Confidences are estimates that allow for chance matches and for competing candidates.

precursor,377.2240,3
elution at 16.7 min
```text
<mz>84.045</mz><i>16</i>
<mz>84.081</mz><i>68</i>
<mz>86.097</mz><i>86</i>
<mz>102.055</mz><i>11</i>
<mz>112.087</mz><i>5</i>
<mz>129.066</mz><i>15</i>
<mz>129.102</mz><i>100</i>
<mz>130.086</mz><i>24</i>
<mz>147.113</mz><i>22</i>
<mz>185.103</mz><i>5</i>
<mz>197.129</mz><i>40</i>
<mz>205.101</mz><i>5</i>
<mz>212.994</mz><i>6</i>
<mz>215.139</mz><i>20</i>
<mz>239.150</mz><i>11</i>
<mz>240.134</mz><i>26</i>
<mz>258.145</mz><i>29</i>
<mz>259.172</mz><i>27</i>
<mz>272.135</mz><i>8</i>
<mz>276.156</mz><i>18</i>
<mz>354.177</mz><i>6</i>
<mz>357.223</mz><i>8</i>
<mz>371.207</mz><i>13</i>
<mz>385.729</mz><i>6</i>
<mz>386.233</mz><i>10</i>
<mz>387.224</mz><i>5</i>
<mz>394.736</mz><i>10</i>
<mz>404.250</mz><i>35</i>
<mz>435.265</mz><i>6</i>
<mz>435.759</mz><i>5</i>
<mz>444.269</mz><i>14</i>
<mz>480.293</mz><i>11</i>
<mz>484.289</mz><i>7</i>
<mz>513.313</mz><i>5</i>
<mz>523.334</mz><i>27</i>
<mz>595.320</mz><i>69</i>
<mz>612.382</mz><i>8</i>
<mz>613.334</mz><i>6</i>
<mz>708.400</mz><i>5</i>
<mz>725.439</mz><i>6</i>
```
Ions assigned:
  147.113 y1
  276.156 y2
  404.250 y3
  259.172 y4^2
  394.736 y6^2
  444.269 y7^2
  613.334 b5
  129.102 y1-H2O
  130.086 y1-NH3
  258.145 y2-H2O
  387.224 y3-NH3
  385.729 y6-H2O^2
  435.265 y7-H2O^2
  435.759 y7-NH3^2
  480.293 b4-H2O
  595.320 b5-H2O
  708.400 b6-H2O
  102.055 a1
  215.139 a2
  272.135 int(RD)
  371.207 int(VRD)
  484.289 int(IVRD)
  513.313 int(RDIK)
  84.045 imm(E-H2O)
  84.081 imm(K-NH3)
  86.097 imm(L/I)
  112.087 imm(R-NH3)
Likeliest peptide: EIVRDIKEK
Estimated probability: 0.90
Chemical formula: C49H88N14O16
Mass error: -0.1 ppm
Matched intensity: 78%
Cleavages seen: 6 of 8
Precursor neutral mass: 1128.650 Da

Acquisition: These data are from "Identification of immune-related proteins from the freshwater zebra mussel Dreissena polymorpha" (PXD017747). Derived from Dreissena polymorpha. The proteins underwent trypsin digestion. For these measurements the instrument was Q Exactive HF.